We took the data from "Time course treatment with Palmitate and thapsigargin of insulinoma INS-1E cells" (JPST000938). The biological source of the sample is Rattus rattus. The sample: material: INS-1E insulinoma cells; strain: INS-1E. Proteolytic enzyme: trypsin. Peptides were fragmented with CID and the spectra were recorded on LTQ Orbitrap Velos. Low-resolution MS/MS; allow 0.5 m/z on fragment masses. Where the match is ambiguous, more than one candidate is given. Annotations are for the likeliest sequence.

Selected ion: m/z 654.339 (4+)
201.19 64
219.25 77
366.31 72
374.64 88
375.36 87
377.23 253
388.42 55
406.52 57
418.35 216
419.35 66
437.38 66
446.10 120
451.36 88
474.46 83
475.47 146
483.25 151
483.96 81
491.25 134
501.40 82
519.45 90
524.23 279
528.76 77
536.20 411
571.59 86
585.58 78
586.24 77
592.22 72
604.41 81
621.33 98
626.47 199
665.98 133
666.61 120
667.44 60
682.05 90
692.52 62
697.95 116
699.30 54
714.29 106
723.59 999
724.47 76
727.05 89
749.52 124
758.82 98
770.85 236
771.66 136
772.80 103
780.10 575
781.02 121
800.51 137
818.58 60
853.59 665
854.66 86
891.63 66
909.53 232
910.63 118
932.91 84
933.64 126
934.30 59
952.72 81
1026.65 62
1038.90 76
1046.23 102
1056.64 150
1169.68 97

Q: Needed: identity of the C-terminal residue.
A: Arginine, symbol R.

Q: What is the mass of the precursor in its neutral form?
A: The neutral mass is 2613.327 Da, from (m/z − 1.00728) × 4.

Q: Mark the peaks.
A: 377.23 y3+ +TTR, 524.23 y4+ +F, 536.20 y6++ +K[iTRAQ8plex]D, 665.98 y8++ +C[Carbamidomethyl]V, 723.59 y9++ +D, 780.10 y10++ +L, 853.59 y11++ +F, 933.64 y12++ +C[Carbamidomethyl], 418.35 b1+ +[iTRAQ8plex]-L, 519.45 b2+ +T, 749.52 b4+ +ET, 909.53 b5+ +C[Carbamidomethyl], 1056.64 b6+ +F, 1169.68 b7+ +L, 1046.23 b12++, 621.33 y5-H2O+, 501.40 b2-H2O+, 891.63 b5-H2O+, 419.35 b1+ 13C, 910.63 b5+ 13C

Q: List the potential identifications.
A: [iTRAQ8plex]-LTETC[Carbamidomethyl]FLDC[Carbamidomethyl]VK[iTRAQ8plex]DFTTR
Reliability: firm

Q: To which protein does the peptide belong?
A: Mitochondrial import inner membrane translocase subunit Tim9 (Timm9, Q9WV97, Rattus norvegicus), residues 24 to 39.

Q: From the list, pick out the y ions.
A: y3, y4, y6, y8, y9, y10, y11 and y12.